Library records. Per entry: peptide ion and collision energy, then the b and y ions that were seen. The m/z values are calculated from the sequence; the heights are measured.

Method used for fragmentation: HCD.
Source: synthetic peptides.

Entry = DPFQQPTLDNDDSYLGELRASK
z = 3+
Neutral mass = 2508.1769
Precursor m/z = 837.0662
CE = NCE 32
x=147.113 y=0.038 = y1+
x=213.087 y=0.169 = b2+
x=234.145 y=0.027 = y2+
x=305.182 y=0.021 = y3+
x=360.155 y=0.233 = b3+
x=380.719 y=0.035 = y7++
x=437.261 y=0.024 = y8++
x=461.283 y=0.045 = y4+
x=488.214 y=0.263 = b4+
x=518.793 y=0.026 = y9++
x=562.309 y=0.044 = y10++
x=574.367 y=0.111 = y5+
x=616.273 y=0.261 = b5+
x=619.822 y=0.029 = y11++
x=703.410 y=0.047 = y6+
x=734.357 y=0.091 = y13++
x=760.431 y=0.508 = y7+
x=791.871 y=0.069 = y14++
x=814.373 y=0.032 = b7+
x=848.413 y=0.078 = y15++
x=873.515 y=0.264 = y8+
x=898.937 y=0.087 = y16++
x=927.457 y=0.043 = b8+
x=947.463 y=1.000 = y17++
x=1011.492 y=0.044 = y18++
x=1036.579 y=0.080 = y9+
x=1075.522 y=0.024 = y19++
x=1123.611 y=0.127 = y10+
x=1149.056 y=0.045 = y20++
x=1238.638 y=0.078 = y11+
x=1353.664 y=0.063 = y12+
x=1467.707 y=0.068 = y13+
x=1582.734 y=0.046 = y14+

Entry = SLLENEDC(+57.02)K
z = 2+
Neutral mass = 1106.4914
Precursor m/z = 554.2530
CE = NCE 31
x=147.113 y=0.048 = y1+
x=201.123 y=0.701 = b2+
x=307.143 y=0.475 = y2+
x=314.207 y=0.107 = b3+
x=397.653 y=0.004 = y6++
x=422.170 y=0.175 = y3+
x=443.250 y=0.020 = b4+
x=454.195 y=0.091 = y7++
x=510.737 y=0.015 = y8++
x=551.213 y=0.115 = y4+
x=665.256 y=0.562 = y5+
x=794.299 y=0.713 = y6+
x=907.383 y=1.000 = y7+
x=1020.467 y=0.013 = y8+

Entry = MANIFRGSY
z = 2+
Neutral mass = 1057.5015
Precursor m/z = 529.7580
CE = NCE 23
x=182.081 y=0.283 = y1+
x=203.085 y=0.453 = b2+
x=269.113 y=0.030 = y2+
x=317.128 y=0.375 = b3+
x=326.135 y=0.035 = y3+
x=371.698 y=0.014 = y6++
x=428.719 y=0.135 = y7++
x=430.212 y=0.173 = b4+
x=439.221 y=0.083 = b8++
x=464.238 y=0.047 = y8++
x=482.236 y=0.115 = y4+
x=577.280 y=0.020 = b5+
x=629.304 y=0.941 = y5+
x=733.381 y=0.061 = b6+
x=742.388 y=0.341 = y6+
x=790.403 y=0.028 = b7+
x=856.431 y=1.000 = y7+
x=877.435 y=0.238 = b8+
x=927.468 y=0.424 = y8+

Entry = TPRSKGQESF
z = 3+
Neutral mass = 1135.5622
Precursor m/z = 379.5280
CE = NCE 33
x=166.086 y=1.000 = y1+
x=199.108 y=0.039 = b2+
x=253.118 y=0.114 = y2+
x=285.672 y=0.024 = b5++
x=314.182 y=0.039 = b6++
x=355.209 y=0.086 = b3+
x=378.212 y=0.228 = b7++
x=442.241 y=0.094 = b4+
x=442.733 y=0.065 = b8++
x=486.249 y=0.104 = b9++
x=518.265 y=0.031 = y9++
x=570.336 y=0.096 = b5+
x=627.357 y=0.059 = b6+
x=755.416 y=0.100 = b7+

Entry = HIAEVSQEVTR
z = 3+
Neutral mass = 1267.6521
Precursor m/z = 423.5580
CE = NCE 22
x=175.119 y=0.115 = y1+
x=188.121 y=0.010 = y3++
x=226.119 y=0.019 = b4++
x=251.150 y=0.154 = b2+
x=275.653 y=0.056 = b5++
x=276.167 y=0.231 = y2+
x=316.672 y=0.092 = y5++
x=319.169 y=0.194 = b6++
x=322.187 y=0.063 = b3+
x=360.188 y=0.118 = y6++
x=375.235 y=0.531 = y3+
x=383.198 y=0.014 = b7++
x=447.719 y=0.042 = b8++
x=451.230 y=0.667 = b4+
x=504.278 y=1.000 = y4+
x=547.777 y=0.007 = b10++
x=550.298 y=0.854 = b5+
x=632.336 y=0.433 = y5+
x=637.330 y=0.163 = b6+
x=719.368 y=0.152 = y6+
x=765.389 y=0.099 = b7+
x=894.432 y=0.055 = b8+

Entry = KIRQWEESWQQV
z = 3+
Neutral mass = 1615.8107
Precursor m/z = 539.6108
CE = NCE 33
x=118.086 y=0.728 = y1+
x=242.186 y=0.033 = b2+
x=246.145 y=0.252 = y2+
x=356.716 y=0.026 = b5++
x=398.287 y=0.083 = b3+
x=421.238 y=0.122 = b6++
x=485.759 y=0.320 = b7++
x=526.346 y=0.065 = b4+
x=529.275 y=1.000 = b8++
x=622.315 y=0.822 = b9++
x=686.344 y=0.457 = b10++
x=712.425 y=0.071 = b5+
x=750.373 y=0.087 = b11++
x=841.468 y=0.142 = b6+
x=970.510 y=0.172 = b7+
x=1057.542 y=0.175 = b8+
x=1243.622 y=0.070 = b9+

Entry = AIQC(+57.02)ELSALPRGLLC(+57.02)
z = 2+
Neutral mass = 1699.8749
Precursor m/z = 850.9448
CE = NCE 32
x=179.048 y=0.138 = y1+
x=185.128 y=0.117 = b2+
x=292.133 y=0.109 = y2+
x=313.187 y=0.231 = b3+
x=473.218 y=0.055 = b4+
x=602.260 y=0.095 = b5+
x=618.339 y=0.034 = y5+
x=620.329 y=0.017 = b11++
x=715.392 y=1.000 = y6+
x=802.376 y=0.029 = b7+
x=828.476 y=0.389 = y7+
x=873.413 y=0.037 = b8+
x=899.513 y=0.401 = y8+
x=986.545 y=0.792 = y9+
x=1099.629 y=0.400 = y10+
x=1228.672 y=0.216 = y11+
x=1239.651 y=0.018 = b11+
x=1296.673 y=0.009 = b12+
x=1388.703 y=0.264 = y12+
x=1409.757 y=0.035 = b13+
x=1516.761 y=0.033 = y13+
x=1522.841 y=0.022 = b14+

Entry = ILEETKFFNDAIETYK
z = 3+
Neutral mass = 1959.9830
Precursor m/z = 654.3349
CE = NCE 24
x=147.113 y=0.015 = y1+
x=227.175 y=0.296 = b2+
x=310.176 y=0.016 = y2+
x=327.179 y=0.003 = y5++
x=356.218 y=0.035 = b3+
x=411.224 y=0.026 = y3+
x=420.211 y=0.003 = y7++
x=477.232 y=0.003 = y8++
x=485.261 y=0.009 = b4+
x=540.266 y=0.050 = y4+
x=550.767 y=0.004 = y9++
x=561.795 y=0.005 = b9++
x=586.308 y=0.003 = b5+
x=619.309 y=0.018 = b10++
x=624.301 y=0.003 = y10++
x=653.350 y=0.054 = y5+
x=688.348 y=0.031 = y11++
x=711.369 y=0.003 = b12++
x=714.403 y=0.004 = b6+
x=724.388 y=0.046 = y6+
x=738.872 y=0.096 = y12++
x=803.393 y=0.139 = y13++
x=839.415 y=0.034 = y7+
x=861.472 y=0.008 = b7+
x=867.915 y=1.000 = y14++
x=907.946 y=0.003 = b15++
x=924.457 y=0.293 = y15++
x=953.457 y=0.037 = y8+
x=1008.540 y=0.007 = b8+
x=1100.526 y=0.030 = y9+
x=1247.594 y=0.040 = y10+
x=1308.647 y=0.004 = b11+
x=1375.689 y=0.004 = y11+

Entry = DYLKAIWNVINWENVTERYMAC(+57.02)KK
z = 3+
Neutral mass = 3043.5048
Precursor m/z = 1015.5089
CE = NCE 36
x=147.113 y=0.157 = y1+
x=275.208 y=0.193 = y2+
x=279.098 y=1.000 = b2+
x=392.182 y=0.276 = b3+
x=435.238 y=0.180 = y3+
x=478.744 y=0.019 = y7++
x=502.764 y=0.028 = b8++
x=506.276 y=0.144 = y4+
x=520.277 y=0.132 = b4+
x=591.314 y=0.614 = b5+
x=593.789 y=0.021 = y9++
x=637.316 y=0.056 = y5+
x=700.345 y=0.068 = y11++
x=704.398 y=0.218 = b6+
x=758.901 y=0.013 = b12++
x=764.866 y=0.035 = y12++
x=800.379 y=0.043 = y6+
x=857.906 y=0.079 = y13++
x=890.477 y=0.042 = b7+
x=914.927 y=0.135 = y14++
x=956.480 y=0.061 = y7+
x=971.469 y=0.191 = y15++
x=1004.520 y=0.047 = b8+
x=1021.003 y=0.087 = y16++
x=1078.025 y=0.178 = y17++
x=1085.523 y=0.030 = y8+
x=1103.588 y=0.043 = b9+
x=1171.064 y=0.331 = y18++
x=1186.571 y=0.078 = y9+
x=1227.606 y=0.183 = y19++
x=1263.125 y=0.254 = y20++
x=1285.639 y=0.022 = y10+
x=1327.172 y=0.080 = y21++
x=1399.682 y=0.055 = y11+
x=1528.725 y=0.016 = y12+

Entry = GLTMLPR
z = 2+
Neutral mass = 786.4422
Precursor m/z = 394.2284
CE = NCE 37
x=171.113 y=0.350 = b2+
x=175.119 y=0.815 = y1+
x=272.172 y=1.000 = y2+
x=385.256 y=0.897 = y3+
x=516.296 y=0.813 = y4+
x=617.344 y=0.866 = y5+

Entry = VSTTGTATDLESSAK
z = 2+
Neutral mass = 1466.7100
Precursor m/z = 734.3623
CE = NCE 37
x=147.113 y=0.413 = y1+
x=187.108 y=0.490 = b2+
x=218.150 y=0.209 = y2+
x=305.182 y=0.434 = y3+
x=392.214 y=1.000 = y4+
x=521.257 y=0.567 = y5+
x=634.341 y=0.619 = y6+
x=749.368 y=0.510 = y7+
x=850.415 y=0.951 = y8+
x=921.452 y=0.728 = y9+
x=1022.500 y=0.321 = y10+
x=1079.521 y=0.692 = y11+
x=1180.569 y=0.442 = y12+

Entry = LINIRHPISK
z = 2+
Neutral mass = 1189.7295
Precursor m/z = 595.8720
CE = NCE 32
x=147.113 y=1.000 = y1+
x=227.175 y=0.197 = b2+
x=234.145 y=0.806 = y2+
x=341.218 y=0.146 = b3+
x=374.235 y=0.157 = b6++
x=422.761 y=0.176 = b7++
x=444.282 y=0.390 = y4+
x=479.303 y=0.230 = b8++
x=482.788 y=0.165 = y8++
x=522.819 y=0.232 = b9++
x=539.330 y=0.190 = y9++
x=581.341 y=0.107 = y5+
x=610.404 y=0.333 = b5+
x=737.442 y=0.146 = y6+
x=747.462 y=0.797 = b6+
x=850.526 y=0.144 = y7+
x=957.599 y=0.500 = b8+
x=964.569 y=0.692 = y8+
x=1077.653 y=0.093 = y9+